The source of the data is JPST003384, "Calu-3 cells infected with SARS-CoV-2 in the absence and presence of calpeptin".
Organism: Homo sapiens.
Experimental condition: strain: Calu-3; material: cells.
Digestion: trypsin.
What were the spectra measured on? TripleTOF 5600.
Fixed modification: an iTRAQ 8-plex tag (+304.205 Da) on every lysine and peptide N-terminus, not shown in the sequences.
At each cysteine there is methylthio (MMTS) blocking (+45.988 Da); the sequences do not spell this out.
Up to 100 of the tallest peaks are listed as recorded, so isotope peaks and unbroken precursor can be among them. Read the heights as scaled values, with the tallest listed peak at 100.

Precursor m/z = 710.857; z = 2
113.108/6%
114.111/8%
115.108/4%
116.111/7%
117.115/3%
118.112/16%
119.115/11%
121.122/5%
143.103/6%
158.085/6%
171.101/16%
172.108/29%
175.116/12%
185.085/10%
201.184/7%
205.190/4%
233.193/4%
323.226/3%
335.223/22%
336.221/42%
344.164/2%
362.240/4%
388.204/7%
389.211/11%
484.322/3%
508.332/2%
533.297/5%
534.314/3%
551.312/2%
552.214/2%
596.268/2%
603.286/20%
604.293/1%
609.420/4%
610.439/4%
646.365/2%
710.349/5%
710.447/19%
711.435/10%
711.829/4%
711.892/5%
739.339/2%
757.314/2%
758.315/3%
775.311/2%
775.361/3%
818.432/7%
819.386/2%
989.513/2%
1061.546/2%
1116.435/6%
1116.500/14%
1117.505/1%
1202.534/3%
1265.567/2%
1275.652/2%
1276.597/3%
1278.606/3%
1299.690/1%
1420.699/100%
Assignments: 175.116 = y1, 603.286 = y7, 362.240 = b1, 533.297 = b3, 818.432 = b6, 989.513 = b9, 757.314 = y9-H2O, 758.315 = y9-NH3, 113.108 = tag reporter, 114.111 = tag reporter, 115.108 = tag reporter, 116.111 = tag reporter, 117.115 = tag reporter, 118.112 = tag reporter, 119.115 = tag reporter, 121.122 = tag reporter, 604.293 = y7 13C
Peptide call: GGNIGDGGGAADR (highly likely, 90%)
Elemental formula: C49[13C]7H93N20[15N]O22 | Share of listed intensity explained: 23% | Bonds covered: 5 of 12 | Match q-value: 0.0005 | Organism: Homo sapiens | Residues whose order the peaks leave open: G2-N3, I4-D6, A10-D12